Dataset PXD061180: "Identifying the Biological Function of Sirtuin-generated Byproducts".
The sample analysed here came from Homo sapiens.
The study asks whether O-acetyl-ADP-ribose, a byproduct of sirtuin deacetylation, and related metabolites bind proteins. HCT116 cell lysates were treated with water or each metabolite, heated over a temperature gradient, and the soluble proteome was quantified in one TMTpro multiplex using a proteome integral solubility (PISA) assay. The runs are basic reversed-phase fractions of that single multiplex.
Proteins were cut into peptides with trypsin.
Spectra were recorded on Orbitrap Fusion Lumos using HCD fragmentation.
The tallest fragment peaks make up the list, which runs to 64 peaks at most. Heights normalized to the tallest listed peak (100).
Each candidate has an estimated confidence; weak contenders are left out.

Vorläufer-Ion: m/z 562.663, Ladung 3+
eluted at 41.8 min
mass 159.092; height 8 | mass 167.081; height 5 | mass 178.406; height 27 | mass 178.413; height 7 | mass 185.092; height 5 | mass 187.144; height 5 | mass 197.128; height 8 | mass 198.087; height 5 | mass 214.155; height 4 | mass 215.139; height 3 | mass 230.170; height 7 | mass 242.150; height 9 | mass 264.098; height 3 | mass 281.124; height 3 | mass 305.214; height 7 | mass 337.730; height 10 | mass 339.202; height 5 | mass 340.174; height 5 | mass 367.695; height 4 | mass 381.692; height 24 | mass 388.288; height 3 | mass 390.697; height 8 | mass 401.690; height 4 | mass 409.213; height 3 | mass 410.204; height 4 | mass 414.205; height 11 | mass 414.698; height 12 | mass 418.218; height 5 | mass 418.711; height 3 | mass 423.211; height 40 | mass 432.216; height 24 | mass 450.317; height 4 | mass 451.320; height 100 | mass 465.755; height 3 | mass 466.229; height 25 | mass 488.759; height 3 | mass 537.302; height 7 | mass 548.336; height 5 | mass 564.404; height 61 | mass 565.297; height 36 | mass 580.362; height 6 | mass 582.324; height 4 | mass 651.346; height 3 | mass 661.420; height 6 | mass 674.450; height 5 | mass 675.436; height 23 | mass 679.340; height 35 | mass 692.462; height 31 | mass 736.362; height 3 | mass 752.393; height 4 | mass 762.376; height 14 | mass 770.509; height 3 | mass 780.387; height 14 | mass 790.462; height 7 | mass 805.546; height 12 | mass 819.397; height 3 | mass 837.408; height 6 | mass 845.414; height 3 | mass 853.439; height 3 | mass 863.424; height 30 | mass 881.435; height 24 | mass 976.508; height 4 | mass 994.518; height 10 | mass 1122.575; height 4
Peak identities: 451.320 [y1 +K(+304.21)], 564.404 [y2 +I], 692.462 [y3 +Q], 805.546 [y4 +L], 679.340 [b3 +(+304.21)-C(+57.02)VN(+0.98)], 780.387 [b4 +T], 881.435 [b5 +T], 994.518 [b6 +L], 1122.575 [b7 +Q], 674.450 [y3-H2O], 675.436 [y3-NH3], 762.376 [b4-H2O], 863.424 [b5-H2O], 976.508 [b6-H2O], 651.346 [a3], 752.393 [a4], 853.439 [a5], 187.144 [internal TL-CO], 197.128 [internal TL-H2O], 214.155 [internal LQ-CO], 215.139 [internal TL], 242.150 [internal LQ], 305.214 [tag ion]
Hits: {"(+304.21)-C(+57.02)VN(+0.98)TTLQIK(+304.21)": "40%"}
Measured neutral mass: 1684.967 Da